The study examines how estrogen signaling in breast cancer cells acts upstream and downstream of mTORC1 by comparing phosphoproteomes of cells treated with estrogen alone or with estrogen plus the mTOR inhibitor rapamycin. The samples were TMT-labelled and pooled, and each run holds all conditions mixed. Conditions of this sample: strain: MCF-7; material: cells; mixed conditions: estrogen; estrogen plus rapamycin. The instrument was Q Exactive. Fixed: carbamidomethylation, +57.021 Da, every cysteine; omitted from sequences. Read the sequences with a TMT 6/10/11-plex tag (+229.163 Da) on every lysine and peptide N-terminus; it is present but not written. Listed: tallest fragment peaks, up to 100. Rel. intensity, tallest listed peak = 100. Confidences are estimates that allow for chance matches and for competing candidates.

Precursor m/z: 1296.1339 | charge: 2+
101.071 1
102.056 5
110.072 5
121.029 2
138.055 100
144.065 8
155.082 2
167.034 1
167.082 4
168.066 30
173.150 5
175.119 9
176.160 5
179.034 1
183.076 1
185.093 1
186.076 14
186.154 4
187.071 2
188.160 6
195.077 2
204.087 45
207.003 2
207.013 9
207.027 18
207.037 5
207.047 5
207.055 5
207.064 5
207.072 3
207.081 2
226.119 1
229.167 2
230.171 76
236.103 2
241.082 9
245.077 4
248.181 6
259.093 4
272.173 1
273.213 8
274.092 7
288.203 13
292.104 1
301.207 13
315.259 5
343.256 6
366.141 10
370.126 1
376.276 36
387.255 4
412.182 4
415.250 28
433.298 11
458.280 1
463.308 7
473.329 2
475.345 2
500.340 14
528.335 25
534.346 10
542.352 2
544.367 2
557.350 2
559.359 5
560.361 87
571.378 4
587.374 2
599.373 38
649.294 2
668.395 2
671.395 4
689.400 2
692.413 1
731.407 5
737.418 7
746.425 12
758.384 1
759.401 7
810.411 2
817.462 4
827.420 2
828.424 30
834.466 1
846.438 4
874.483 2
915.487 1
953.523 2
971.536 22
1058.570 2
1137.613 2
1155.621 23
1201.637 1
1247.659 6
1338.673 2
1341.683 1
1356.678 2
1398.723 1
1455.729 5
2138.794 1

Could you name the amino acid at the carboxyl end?
K (lysine).

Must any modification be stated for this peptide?
Yes, namely phosphorylation on S6.

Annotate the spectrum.
y1 +K 376.276; y2 +S 463.308; y3 +P 560.361; y4 +E 689.400; y5 +G 746.425; y6 +A 817.462; y7 +G 874.483; y8 +P 971.536; y9 +S 1058.570; y10 +P 1155.621; y12 +GE 1341.683; y14 +GG 1455.729; b1 +A 301.207; b2 +N 415.250; b3 +L 528.335; b4 +A 599.373; b5 +C 759.401; y3-H2O 542.352; y4-H2O 671.395; y8-H2O 953.523; y10-H2O 1137.613; b6-H3PO4 828.424; b12-H3PO4 1338.673; a1 273.213; a2 387.255; a3 500.340; a4 571.378; a5 731.407; internal PG 155.082; internal PS-H2O 167.082; internal PS 185.093; internal GE 187.071; internal PGA 226.119; internal PGAGE 412.182; Imm-E 102.056; intact tag 230.171

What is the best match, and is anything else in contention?
ANLACS[Phospho]PLGGGEPSPGAGEPSK
Estimated probability: 99%